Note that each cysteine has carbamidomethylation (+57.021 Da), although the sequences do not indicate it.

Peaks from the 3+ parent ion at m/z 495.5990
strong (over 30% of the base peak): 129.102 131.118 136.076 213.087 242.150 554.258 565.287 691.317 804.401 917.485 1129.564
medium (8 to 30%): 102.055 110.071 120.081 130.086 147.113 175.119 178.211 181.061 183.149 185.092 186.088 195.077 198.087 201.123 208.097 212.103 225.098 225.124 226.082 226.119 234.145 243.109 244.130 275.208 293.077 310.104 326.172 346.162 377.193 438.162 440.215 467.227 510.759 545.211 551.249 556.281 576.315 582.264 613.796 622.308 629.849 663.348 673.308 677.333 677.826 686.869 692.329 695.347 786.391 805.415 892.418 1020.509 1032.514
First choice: unknown
Neutral mass: 1483.775 Da

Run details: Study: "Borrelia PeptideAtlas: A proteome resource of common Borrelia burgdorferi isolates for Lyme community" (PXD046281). Sample from Borreliella burgdorferi. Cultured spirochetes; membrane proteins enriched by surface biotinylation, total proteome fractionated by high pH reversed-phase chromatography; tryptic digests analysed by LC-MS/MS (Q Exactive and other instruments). Experimental condition: run type: fraction series; strain: B31-5A4; extract: total proteome, high pH reversed-phase fractionation; fraction: fraction 5.